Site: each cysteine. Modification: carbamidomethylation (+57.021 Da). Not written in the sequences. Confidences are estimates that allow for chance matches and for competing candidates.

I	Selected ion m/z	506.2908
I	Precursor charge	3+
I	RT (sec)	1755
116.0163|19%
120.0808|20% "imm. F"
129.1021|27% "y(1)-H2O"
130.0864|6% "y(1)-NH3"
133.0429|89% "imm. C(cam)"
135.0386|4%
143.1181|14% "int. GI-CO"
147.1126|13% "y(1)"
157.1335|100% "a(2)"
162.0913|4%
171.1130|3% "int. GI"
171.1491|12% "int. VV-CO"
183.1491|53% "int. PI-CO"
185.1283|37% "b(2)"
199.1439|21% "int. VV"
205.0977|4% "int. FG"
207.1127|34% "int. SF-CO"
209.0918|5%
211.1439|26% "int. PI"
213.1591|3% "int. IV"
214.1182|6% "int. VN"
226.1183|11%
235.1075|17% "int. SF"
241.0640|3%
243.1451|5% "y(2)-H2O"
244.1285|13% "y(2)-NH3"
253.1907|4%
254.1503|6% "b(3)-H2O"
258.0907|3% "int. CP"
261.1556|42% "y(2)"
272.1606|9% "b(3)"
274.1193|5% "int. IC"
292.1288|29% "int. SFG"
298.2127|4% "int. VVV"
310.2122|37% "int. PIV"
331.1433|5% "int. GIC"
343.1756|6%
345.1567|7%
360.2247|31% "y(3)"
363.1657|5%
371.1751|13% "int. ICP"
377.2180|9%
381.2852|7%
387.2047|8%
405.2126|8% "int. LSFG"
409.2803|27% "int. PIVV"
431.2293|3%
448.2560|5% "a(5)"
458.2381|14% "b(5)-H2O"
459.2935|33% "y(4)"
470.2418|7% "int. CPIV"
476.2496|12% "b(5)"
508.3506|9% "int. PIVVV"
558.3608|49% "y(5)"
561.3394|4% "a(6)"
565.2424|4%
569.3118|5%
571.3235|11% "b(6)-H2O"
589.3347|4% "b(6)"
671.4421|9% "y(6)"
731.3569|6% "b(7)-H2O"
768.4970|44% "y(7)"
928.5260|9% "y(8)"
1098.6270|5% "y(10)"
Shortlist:
- ALSFGICPIVVVNK (prob. 99%)
PTMs: only the fixed ones
Calculated monoisotopic mass: 1515.8483 Da
Error: +1.5 ppm
Backbone bonds with an ion: 12 of 13
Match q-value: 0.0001
From protein: Large ribosomal subunit assembly factor BipA (bipA, O25225)
Protein positions: 115-128

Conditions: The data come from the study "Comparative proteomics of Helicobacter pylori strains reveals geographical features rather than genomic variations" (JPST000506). Sample details: organism: Helicobacter pylori. Proteolysis: trypsin.